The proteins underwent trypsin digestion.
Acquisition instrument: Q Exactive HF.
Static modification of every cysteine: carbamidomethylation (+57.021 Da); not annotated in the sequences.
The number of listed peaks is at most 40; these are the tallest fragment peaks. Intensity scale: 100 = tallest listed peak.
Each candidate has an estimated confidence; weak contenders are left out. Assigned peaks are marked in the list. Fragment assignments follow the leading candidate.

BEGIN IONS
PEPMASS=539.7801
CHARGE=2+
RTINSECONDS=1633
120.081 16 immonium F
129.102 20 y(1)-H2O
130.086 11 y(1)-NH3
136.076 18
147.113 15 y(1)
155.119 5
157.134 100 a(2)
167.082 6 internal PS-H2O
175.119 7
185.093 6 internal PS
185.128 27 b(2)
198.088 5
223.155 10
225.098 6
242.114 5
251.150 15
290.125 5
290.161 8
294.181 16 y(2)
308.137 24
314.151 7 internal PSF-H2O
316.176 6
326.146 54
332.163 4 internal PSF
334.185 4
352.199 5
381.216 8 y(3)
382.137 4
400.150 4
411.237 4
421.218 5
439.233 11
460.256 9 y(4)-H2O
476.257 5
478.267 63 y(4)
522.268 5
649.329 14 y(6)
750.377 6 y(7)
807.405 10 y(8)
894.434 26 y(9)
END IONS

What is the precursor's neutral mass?
1077.546 Da, found by subtracting 1.00728 from the m/z and multiplying the difference by 2.

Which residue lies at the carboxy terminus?
Lysine (K).

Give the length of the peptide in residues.
It has 11 residues.

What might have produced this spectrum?
#1 ALSGTGNPSFK	0.99

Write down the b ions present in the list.
b2.

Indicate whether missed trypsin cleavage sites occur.
None present.